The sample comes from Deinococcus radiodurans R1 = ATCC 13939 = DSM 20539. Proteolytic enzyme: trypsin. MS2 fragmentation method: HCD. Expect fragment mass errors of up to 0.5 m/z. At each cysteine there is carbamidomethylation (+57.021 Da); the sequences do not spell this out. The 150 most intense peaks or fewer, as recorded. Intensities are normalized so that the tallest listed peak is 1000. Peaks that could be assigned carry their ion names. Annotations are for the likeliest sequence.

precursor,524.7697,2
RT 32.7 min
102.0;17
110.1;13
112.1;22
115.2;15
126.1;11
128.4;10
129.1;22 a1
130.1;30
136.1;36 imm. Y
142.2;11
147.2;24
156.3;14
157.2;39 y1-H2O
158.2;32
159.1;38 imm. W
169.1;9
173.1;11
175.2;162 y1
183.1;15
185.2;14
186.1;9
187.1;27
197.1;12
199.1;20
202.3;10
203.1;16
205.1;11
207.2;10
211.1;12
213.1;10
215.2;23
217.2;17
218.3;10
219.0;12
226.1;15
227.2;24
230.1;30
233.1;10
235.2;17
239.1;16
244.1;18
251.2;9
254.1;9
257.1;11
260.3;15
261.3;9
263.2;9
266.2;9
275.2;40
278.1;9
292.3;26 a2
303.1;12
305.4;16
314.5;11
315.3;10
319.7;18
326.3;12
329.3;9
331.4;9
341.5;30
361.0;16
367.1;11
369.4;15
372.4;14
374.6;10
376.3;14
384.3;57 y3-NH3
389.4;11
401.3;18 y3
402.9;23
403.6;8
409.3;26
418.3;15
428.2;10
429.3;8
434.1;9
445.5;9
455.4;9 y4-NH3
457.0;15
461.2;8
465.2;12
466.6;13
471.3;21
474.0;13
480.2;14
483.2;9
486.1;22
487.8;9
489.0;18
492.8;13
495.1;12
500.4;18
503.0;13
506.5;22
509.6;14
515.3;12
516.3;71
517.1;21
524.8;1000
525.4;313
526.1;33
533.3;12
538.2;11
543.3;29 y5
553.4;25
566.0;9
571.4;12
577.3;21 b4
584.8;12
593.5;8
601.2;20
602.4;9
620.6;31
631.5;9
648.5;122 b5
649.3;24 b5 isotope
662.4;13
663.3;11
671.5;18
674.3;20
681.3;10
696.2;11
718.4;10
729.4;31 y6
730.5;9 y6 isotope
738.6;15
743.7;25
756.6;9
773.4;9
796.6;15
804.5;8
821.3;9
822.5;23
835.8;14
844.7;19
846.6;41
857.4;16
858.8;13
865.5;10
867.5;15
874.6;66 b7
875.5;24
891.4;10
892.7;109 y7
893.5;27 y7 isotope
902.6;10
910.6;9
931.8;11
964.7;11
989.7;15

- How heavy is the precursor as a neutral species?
  Neutral mass: 1047.525 Da; formula: (m/z − 1.00728) × 2.

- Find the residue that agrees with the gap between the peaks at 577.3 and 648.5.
  The spacing comes out at 71.2. That corresponds to alanine (A), residue mass 71.0.

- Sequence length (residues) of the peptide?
  Peptide length = 8 residues.

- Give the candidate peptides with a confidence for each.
  RYWAAPER (99%)